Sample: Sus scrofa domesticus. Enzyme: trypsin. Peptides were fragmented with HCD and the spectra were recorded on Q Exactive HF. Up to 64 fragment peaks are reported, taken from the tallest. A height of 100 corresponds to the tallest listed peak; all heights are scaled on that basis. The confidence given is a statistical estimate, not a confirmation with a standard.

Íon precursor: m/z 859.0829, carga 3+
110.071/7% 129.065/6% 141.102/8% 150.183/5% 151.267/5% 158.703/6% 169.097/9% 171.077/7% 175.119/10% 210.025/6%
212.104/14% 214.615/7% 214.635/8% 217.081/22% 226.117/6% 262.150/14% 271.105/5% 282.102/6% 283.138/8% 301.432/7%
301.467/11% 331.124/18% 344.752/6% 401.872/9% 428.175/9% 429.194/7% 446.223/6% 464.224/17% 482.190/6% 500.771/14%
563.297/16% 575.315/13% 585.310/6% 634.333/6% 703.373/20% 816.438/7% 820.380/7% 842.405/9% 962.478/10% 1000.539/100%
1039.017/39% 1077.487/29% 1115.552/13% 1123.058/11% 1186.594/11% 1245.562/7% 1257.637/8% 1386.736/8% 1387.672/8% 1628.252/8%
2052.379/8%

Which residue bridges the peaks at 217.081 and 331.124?
The peaks are 114.043 apart, matching asparagine (N) with residue mass 114.043.

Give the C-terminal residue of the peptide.
Arginine, R.

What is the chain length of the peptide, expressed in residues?
Residue count: 25.

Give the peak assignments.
[(175.119, "y1 +R"), (262.150, "y2 +S"), (575.315, "y5 +ALE"), (703.373, "y6 +Q"), (1000.539, "y9 +PSL"), (500.771, "y9 2+"), (1115.552, "y10 +D"), (1186.594, "y11 +A"), (1257.637, "y12 +A"), (1039.017, "y20 2+"), (1123.058, "y22 2+ +PA"), (217.081, "b2 +TD"), (331.124, "b3 +N"), (428.175, "b4 +P"), (482.190, "b5-NH3"), (141.102, "internal PA-CO"), (169.097, "internal PA"), (212.104, "internal NP"), (283.138, "internal NPA"), (464.224, "internal PATGH"), (110.071, "immonium H")]

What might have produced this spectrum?
TDNPAPATGHVQEAADPSLQALESR
Confidence in the match: 99%
Next best: none found

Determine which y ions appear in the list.
y1, y2, y5, y6, y9, y10, y11, y12, y20 and y22.

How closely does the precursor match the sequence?
The error is -1.6 ppm, given a calculated m/z of 859.0843.

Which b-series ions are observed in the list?
b2, b3 and b4.